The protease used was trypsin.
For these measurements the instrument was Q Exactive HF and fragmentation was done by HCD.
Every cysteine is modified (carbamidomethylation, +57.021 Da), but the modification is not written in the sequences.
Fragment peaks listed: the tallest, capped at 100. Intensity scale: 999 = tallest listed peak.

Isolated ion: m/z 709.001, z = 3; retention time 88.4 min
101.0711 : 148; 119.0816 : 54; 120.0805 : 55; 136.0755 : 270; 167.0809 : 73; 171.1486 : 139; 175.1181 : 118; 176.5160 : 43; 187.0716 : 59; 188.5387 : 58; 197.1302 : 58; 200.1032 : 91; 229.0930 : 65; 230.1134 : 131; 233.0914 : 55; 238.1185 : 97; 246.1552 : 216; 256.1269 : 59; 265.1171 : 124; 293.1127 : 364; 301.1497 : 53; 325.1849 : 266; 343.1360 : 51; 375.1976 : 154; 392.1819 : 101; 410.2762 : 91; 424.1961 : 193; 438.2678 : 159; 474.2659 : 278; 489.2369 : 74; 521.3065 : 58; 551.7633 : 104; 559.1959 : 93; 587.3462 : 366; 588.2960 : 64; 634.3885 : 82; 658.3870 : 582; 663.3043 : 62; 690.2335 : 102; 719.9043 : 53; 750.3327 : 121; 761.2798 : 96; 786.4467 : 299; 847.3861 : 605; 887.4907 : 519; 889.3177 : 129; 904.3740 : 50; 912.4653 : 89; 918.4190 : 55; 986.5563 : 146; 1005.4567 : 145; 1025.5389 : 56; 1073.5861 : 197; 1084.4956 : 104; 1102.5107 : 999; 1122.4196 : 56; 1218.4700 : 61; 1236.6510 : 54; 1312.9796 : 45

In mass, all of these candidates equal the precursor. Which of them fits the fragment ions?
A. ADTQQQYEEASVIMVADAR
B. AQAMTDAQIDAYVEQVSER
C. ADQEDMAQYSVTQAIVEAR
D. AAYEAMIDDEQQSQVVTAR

C
Matched b and y ions by option: 3 for A, 2 for B, 15 for C and 2 for D.

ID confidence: almost certain
What each peak is: 101.0711 is imm(Q), 136.0755 is imm(Y), 175.1181 is y1, 187.0716 is b2, 246.1552 is y2, 301.1497 is int TQA, 375.1976 is y3, 474.2659 is y4, 559.1959 is b5, 587.3462 is y5, 658.3870 is y6, 690.2335 is b6, 761.2798 is b7, 786.4467 is y7, 887.4907 is y8, 986.5563 is y9, 1073.5861 is y10, 1236.6510 is y11
Another precursor seems to contribute: YEVPVPLNIPSAPSSTNEGR/3 at m/z 709.70, with 293.1127 is b2, 392.1819 is b3, 588.2960 is b5, 663.3043 is y6, 750.3327 is y7, 847.3861 is y8, 918.4190 is y9, 1005.4567 is y10, 1102.5107 is y11